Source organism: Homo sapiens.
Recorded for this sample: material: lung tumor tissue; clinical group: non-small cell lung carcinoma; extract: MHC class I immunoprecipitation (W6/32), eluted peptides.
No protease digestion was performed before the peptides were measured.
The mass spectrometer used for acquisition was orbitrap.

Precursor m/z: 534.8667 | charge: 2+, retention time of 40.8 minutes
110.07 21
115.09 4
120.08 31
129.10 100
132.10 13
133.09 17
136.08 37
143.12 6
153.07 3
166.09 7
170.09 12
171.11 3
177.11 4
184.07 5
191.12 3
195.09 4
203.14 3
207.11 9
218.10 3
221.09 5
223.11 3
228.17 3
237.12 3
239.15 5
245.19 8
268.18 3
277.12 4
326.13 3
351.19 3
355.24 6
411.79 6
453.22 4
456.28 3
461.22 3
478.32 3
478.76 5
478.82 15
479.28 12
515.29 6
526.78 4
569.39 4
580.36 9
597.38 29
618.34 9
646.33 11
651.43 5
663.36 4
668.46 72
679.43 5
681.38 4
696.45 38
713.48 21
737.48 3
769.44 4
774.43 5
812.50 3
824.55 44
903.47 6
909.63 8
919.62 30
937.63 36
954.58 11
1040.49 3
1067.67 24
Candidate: KRLAQVKLL
Match probability: 99%
Other contenders: none close
Theoretical neutral mass: 1067.7179 Da | Bond coverage: 4 of 8 | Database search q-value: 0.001 | Source protein: ER membrane protein complex subunit 1 (EMC1, Q8N766) | Protein positions: 980-988 | Species: Homo sapiens | Neutral mass: 1067.719 Da
Interpreted peaks: a6 668.46, b7 824.55, b6 696.45, b8 937.63, b8-H2O 919.62, b5 597.38, y1 132.10, b5-NH3 580.36, y2 245.19, a8 909.63, b6-NH3 679.43, a5 569.39, b2-NH3 268.18